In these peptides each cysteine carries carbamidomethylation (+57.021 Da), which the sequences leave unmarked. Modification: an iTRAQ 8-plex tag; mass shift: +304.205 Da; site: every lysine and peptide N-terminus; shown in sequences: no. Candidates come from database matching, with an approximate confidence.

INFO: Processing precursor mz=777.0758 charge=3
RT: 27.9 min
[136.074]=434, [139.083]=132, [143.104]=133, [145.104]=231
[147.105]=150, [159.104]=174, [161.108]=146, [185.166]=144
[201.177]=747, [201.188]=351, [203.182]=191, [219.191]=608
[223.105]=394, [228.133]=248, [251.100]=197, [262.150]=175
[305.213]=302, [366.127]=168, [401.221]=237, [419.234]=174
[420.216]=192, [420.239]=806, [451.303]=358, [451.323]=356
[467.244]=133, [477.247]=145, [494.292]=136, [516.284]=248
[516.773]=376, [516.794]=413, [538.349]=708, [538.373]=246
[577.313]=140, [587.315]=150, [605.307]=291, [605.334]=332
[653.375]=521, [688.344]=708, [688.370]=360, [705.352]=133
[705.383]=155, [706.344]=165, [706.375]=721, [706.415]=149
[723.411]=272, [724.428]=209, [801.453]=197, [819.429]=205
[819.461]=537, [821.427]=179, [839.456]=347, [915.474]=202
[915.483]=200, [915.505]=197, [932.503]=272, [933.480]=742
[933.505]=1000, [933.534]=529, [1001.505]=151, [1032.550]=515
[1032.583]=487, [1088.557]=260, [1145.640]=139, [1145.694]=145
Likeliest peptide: DGQTLNVLVTYDAN(-nh3)SK
How sure: fair, 75%
Runners-up: anything else (speculative, 25%)
Measured neutral mass: 2328.206 Da
Interpreted peaks:
* 933.505 = b6
* 420.239 = b1
* 706.375 = b4
* 538.349 = y2
* 819.461 = b5
* 1032.550 = b7
* 136.074 = imm Y
* 688.370 = b4-H2O
* 451.323 = y1
* 305.213 = cleaved tag
* 915.483 = b6-H2O
* 801.453 = b5-H2O
* 821.427 = y5
* 587.315 = b3-H2O
* 706.415 = y4
* 1145.640 = b8

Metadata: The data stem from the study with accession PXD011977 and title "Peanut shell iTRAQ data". The analysed material came from Arachis hypogaea. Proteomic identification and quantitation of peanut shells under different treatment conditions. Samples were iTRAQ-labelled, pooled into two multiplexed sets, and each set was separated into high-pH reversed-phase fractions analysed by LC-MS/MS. Proteins were subjected to digestion with trypsin. What were the spectra measured on? TripleTOF 5600.